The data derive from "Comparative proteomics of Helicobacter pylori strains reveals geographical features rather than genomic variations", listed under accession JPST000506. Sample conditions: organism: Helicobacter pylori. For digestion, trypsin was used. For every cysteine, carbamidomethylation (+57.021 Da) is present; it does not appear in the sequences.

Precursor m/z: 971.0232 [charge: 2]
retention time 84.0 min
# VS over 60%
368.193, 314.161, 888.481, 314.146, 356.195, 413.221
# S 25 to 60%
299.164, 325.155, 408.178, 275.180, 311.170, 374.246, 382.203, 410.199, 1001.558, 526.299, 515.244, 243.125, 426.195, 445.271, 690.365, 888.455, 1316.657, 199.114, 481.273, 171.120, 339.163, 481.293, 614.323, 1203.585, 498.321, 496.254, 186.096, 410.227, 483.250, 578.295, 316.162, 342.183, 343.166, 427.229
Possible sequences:
* IGANAVVLSDLPTGSTAVGAK	near certain, 99%
Modifications: none; Formula: C84H145N23O29; Monoisotopic mass: 1940.0579 Da; Precursor mass error: -13.4 ppm; Explained intensity: 41%; Bonds covered: 11 of 20; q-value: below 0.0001; Protein: Serine acetyltransferase (cysE, Q9ZK14); Location: 143-163; Protein's organism: Helicobacter pylori
Labelled peaks: 275.180 -> y3; 374.246 -> y4; 445.271 -> y5; 690.365 -> y8; 888.481 -> y10; 1001.558 -> y11; 1203.585 -> y13; 1316.657 -> y14; 356.195 -> b4; 427.229 -> b5; 526.299 -> b6; 339.163 -> b4-NH3; 410.199 -> b5-NH3; 314.146 -> internal-GANA; 343.166 -> internal-PTGS; 515.244 -> internal-PTGSTA